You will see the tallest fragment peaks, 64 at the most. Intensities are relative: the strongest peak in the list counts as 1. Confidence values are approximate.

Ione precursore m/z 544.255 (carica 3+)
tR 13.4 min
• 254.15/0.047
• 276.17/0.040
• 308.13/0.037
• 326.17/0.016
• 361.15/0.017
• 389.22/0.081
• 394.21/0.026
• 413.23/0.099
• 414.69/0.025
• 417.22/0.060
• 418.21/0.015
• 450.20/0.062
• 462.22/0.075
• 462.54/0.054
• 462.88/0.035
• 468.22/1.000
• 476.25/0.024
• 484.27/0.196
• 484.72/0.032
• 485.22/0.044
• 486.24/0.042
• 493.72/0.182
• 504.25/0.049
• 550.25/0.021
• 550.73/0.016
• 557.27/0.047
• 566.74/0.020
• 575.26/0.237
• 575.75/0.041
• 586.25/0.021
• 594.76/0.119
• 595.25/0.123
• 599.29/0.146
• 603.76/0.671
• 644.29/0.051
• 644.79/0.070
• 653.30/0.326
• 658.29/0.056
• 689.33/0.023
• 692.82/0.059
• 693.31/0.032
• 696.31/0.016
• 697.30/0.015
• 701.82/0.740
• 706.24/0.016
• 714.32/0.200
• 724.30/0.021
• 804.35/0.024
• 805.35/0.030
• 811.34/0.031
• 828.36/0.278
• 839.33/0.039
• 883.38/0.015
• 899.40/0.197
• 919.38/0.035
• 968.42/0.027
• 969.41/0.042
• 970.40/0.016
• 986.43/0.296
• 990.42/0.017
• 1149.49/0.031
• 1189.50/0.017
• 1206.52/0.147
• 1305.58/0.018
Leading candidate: DIPVGYSANDDAHTR, 99%
Theoretical neutral mass: 1629.7383 Da; Bond coverage: 12 of 14; Order not fixed by the main ion series: D1-I2, T14-R15
Assignments:
internal PVG: 254.15
y2: 276.17
internal GYS: 308.13
b3: 326.17
y3: 413.23
y7(2+): 414.69
internal PVGY: 417.22
y8(2+): 450.20
y13(3+): 468.22
y4: 484.27
y9-18(2+): 484.72
y9(2+): 493.72
internal PVGYS: 504.25
y10-17(2+): 566.74
y11-18(2+): 594.76
y11-17(2+): 595.25
y5: 599.29
y11(2+): 603.76
y12-18(2+): 644.29
y12-17(2+): 644.79
y12(2+): 653.30
y13-18(2+): 692.82
y13-17(2+): 693.31
y6-18: 696.31
y13(2+): 701.82
y6: 714.32
y7-17: 811.34
y7: 828.36
y8: 899.40
y9-18: 968.42
y9-17: 969.41
y9: 986.43
y10: 1149.49
y11-17: 1189.50
y11: 1206.52
y12: 1305.58

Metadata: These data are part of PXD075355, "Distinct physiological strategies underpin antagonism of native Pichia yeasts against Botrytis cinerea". Species in the dataset: Pichia kudriavzevii and Pichia kluyveri. Recorded for this sample: material: cells from culture; treatment: mono-culture. Proteolysis was carried out with trypsin. Which instrument? timsTOF Pro.